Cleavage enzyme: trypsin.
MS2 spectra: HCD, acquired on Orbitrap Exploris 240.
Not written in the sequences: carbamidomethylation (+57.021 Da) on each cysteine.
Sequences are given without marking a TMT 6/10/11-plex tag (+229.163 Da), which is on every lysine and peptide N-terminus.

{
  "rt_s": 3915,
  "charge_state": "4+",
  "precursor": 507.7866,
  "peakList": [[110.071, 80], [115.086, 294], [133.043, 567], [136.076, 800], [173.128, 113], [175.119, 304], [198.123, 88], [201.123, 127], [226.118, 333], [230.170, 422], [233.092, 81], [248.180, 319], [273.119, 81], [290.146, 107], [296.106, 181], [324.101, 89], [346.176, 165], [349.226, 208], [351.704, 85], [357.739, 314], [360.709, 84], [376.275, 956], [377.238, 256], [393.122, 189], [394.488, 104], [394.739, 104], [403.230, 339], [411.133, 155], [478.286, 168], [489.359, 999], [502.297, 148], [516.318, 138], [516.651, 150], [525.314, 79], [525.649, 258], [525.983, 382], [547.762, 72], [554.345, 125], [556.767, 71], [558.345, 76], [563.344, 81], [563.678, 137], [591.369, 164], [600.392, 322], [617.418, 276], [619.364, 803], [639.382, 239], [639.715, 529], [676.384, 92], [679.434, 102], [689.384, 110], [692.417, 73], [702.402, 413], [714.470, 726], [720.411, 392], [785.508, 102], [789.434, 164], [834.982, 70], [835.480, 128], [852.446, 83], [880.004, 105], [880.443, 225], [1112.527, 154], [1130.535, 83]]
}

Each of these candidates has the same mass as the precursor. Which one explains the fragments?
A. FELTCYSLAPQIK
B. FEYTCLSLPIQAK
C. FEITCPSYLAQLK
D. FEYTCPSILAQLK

A

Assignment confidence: near certain, 99%
Peak identities:
- 376.275: y1
- 489.359: y2
- 617.418: y3
- 714.470: y4
- 357.739: y4++
- 785.508: y5
- 377.238: b1
- 619.364: b3
- 720.411: b4
- 880.443: b5
- 1130.535: b7
- 600.392: y3-NH3
- 349.226: y4-NH3++
- 702.402: b4-H2O
- 1112.527: b7-H2O
- 478.286: a2
- 591.369: a3
- 692.417: a4
- 852.446: a5
- 173.128: internal SL-CO
- 198.123: internal PQ-CO
- 201.123: internal SL
- 226.118: internal PQ
- 296.106: internal CY-CO
- 324.101: internal CY
- 393.122: internal CYS-H2O
- 411.133: internal CYS
- 133.043: imm. C(cam)
- 136.076: imm. Y
- 230.170: intact tag